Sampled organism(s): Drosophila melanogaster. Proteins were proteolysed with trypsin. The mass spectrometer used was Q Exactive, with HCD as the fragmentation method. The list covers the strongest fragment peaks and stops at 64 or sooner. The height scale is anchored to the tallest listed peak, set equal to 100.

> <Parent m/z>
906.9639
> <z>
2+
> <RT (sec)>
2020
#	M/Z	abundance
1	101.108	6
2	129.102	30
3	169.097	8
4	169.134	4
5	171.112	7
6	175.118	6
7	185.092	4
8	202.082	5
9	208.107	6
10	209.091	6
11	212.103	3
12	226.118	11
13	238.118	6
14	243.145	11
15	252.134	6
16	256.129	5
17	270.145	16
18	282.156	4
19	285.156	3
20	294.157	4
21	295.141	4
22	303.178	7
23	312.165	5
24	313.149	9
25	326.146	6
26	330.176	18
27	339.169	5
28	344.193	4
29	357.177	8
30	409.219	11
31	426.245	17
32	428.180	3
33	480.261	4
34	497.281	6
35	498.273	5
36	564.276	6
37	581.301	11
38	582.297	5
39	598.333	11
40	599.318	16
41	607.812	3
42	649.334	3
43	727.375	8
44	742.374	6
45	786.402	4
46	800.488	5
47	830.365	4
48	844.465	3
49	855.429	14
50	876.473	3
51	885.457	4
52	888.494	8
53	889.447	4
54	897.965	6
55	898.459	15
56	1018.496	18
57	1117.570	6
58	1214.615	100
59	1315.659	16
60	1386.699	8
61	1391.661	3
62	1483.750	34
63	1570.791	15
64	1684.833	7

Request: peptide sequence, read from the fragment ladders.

From precursor m/z 906.9639 and charge 2+, the neutral mass comes to 1811.913 Da.

Reading from the C-terminal end, the y series starts at water plus a proton (19.018):
y1 175.118: +156.100 = R
y(n) 426.245: +251.127 = an unassigned stretch
y(n) 497.281: +71.036 = A
y(n) 598.333: +101.052 = T
y(n) 727.375: +129.042 = E
y(n) 855.429: +128.054 = Q
y(n) 1018.496: +163.067 = Y
y(n) 1117.570: +99.074 = V
y(n) 1214.615: +97.045 = P
y(n) 1315.659: +101.044 = T
y(n) 1386.699: +71.040 = A
y(n) 1483.750: +97.051 = P
y(n) 1570.791: +87.041 = S
y(n) 1684.833: +114.042 = N
Between the last y ion and the whole peptide (MH+): 128.09 = K

b ladder (N-terminus first), start = proton (1.007):
b2 243.145: +242.138 = possibly E + L/I, or K + N
b3 330.176: +87.031 = S
b5 498.273: +168.097 = possibly A + P
b6 599.318: +101.045 = T

So far the sequence reads KNSPATPVYQETA[251.127 Da]R, with masses in place of the unread parts.

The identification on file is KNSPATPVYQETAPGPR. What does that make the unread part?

- PGP: calculated 251.127, observed 251.127
The peptide's calculated mass is 1811.917 Da.

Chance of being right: 99%
Peak assignments: 101.108 = a_1 | 169.097 = internal PA | 175.118 = y_1 | 185.092 = internal SP | 202.082 = internal NS | 226.118 = b_2-NH3 | 238.118 = internal SPA-H2O | 243.145 = b_2 | 252.134 = internal PGP | 256.129 = internal SPA | 270.145 = internal PAT | 312.165 = b_3-H2O | 313.149 = b_3-NH3 | 330.176 = b_3 | 357.177 = internal SPAT | 409.219 = b_4-H2O | 426.245 = y_4 | 480.261 = b_5-H2O | 497.281 = y_5 | 498.273 = b_5 | 581.301 = b_6-H2O | 582.297 = b_6-NH3 | 598.333 = y_6 | 599.318 = b_6 | 607.812 = y_11^2 | 649.334 = y_12-H2O^2 | 727.375 = y_7 | 742.374 = y_14^2 | 855.429 = y_8 | 897.965 = p-H2O^2 | 898.459 = p-NH3^2 | 1018.496 = y_9 | 1117.570 = y_10 | 1214.615 = y_11 | 1315.659 = y_12 | 1386.699 = y_13 | 1483.750 = y_14 | 1570.791 = y_15 | 1684.833 = y_16